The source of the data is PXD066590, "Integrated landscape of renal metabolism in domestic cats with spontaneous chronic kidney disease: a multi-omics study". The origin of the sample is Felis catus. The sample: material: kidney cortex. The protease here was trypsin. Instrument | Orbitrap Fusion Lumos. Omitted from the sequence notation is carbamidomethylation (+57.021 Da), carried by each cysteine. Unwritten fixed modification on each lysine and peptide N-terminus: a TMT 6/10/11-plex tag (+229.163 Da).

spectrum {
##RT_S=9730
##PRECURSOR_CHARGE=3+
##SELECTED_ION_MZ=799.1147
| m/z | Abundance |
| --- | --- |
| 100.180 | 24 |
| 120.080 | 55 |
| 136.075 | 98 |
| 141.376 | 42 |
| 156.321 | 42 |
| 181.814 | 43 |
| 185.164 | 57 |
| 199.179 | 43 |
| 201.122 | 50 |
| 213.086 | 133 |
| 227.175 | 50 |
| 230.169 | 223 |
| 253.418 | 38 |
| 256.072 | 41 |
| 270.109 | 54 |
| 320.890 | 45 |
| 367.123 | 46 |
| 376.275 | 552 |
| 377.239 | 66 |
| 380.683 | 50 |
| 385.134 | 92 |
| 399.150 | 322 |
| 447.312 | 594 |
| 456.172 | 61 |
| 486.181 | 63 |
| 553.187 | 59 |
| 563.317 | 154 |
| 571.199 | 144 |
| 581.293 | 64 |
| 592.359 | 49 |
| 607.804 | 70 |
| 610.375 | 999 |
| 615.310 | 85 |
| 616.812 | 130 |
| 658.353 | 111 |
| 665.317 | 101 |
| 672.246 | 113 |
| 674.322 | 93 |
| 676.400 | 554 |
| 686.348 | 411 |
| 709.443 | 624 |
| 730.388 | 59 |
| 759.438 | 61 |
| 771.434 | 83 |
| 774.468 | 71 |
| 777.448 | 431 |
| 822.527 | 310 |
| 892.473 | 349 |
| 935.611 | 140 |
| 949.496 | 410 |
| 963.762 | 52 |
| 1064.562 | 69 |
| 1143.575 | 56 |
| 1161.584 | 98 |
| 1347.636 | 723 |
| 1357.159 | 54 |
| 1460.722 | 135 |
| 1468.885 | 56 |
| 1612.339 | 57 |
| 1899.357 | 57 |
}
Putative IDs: {"FWITN[Deamidated]GPDADILLVYAK": 0.99}
Modified residues: deamidation on N5; Chemical formula: C109[13C]8H177N21[15N]2O30; Monoisotopic mass: 2394.3241 Da; Intensity explained: 74%; Bond coverage: 14 of 16; Taxon: Felis catus; Order not fixed by the main ion series: P7-D8, A9-D10
Ions assigned: y3 at 610.375 | b10 at 1347.636 | y4 at 709.443 | y2 at 447.312 | b3 at 676.400 | y1 at 376.275 | b4 at 777.448 | b6 at 949.496 | b5 at 892.473 | int. PDAD at 399.150 | y5 at 822.527 | cleaved tag at 230.169 | b2 at 563.317 | y6 at 935.611 | b11 at 1460.722 | int. PD at 213.086 | b8 at 1161.584 | imm. Y at 136.075 | int. N[Deamidated]GPD at 385.134 | b1 at 377.239 | b4-H2O at 759.438 | b8-H2O at 1143.575 | imm. F at 120.080 | int. N[Deamidated]GP at 270.109 | int. IL at 227.175 | int. IL-CO at 199.179